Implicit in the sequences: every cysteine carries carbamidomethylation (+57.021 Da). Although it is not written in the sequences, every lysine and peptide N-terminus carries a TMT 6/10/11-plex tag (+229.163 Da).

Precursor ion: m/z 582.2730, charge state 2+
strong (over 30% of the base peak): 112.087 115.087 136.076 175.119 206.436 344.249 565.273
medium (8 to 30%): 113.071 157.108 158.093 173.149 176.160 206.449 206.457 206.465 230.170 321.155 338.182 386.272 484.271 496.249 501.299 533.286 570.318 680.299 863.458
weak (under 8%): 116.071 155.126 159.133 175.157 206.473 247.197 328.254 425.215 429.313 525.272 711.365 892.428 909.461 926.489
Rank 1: RDS[Phospho]ASYR (confidence 0.98)
PTMs: phosphorylation on S3
Monoisotopic mass: 1162.5335 Da
Explained intensity: 59%
Cleavages seen: 6 of 6
Source protein: Probable ATP-dependent RNA helicase DDX17 (DDX17, Q92841)
Organism: Homo sapiens
Measured neutral mass: 1162.531 Da
Order taken from the database: none
Assigned peaks: R-NH3 immonium at 112.087, Y immonium at 136.076, y1-H2O at 157.108, y1-NH3 at 158.093, y1 at 175.119, tag ion at 230.170, y2-NH3 at 321.155, y2 at 338.182, b1 at 386.272, y3 at 425.215, b2-NH3 at 484.271, y4 at 496.249, b2 at 501.299, parent-H3PO4++ at 533.286, y5-H3PO4 at 565.273, b3-H3PO4 at 570.318, y6-H3PO4 at 680.299

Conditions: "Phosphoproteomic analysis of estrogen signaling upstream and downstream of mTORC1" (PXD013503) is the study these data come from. organism=Homo sapiens. Sample details: strain: MCF-7; material: cells; mixed conditions: estrogen; estrogen plus rapamycin. Acquisition was done on Q Exactive.